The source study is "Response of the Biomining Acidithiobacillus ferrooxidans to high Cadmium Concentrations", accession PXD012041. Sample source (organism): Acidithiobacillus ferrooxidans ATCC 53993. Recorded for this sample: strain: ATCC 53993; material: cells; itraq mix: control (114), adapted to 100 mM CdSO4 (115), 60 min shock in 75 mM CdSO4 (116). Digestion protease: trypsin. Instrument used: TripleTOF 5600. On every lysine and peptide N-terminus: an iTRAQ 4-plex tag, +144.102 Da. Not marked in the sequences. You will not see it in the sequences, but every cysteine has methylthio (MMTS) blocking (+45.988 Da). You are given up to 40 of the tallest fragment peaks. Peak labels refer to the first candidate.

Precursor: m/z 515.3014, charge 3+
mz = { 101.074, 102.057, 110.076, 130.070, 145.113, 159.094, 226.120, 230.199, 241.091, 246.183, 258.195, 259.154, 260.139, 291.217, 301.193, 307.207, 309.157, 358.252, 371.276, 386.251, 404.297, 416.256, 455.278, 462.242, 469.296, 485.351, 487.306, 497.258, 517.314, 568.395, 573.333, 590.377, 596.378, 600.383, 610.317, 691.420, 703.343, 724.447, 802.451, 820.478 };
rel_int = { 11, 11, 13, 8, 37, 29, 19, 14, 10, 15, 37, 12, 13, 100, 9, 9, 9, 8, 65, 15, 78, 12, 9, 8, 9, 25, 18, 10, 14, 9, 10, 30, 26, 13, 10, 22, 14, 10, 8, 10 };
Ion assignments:
m/z 159.094: W immonium
m/z 226.120: internal PQ
m/z 230.199: a1
m/z 258.195: b1
m/z 291.217: y1
m/z 371.276: b2
m/z 404.297: y2
m/z 568.395: a4
m/z 590.377: y3
m/z 596.378: b4
m/z 691.420: y4
m/z 724.447: b5
m/z 802.451: y5-H2O
m/z 820.478: y5
Peptide candidates:
  LLPQQETWLK [99%]
Formula: C67[13C]6H118N16[15N]2O18; Calculated monoisotopic mass: 1542.9013 Da; Bond coverage: 8 of 9; Organism: Acidithiobacillus ferrooxidans; Measured neutral mass: 1542.882 Da; Stretches of unproven order: P3-Q4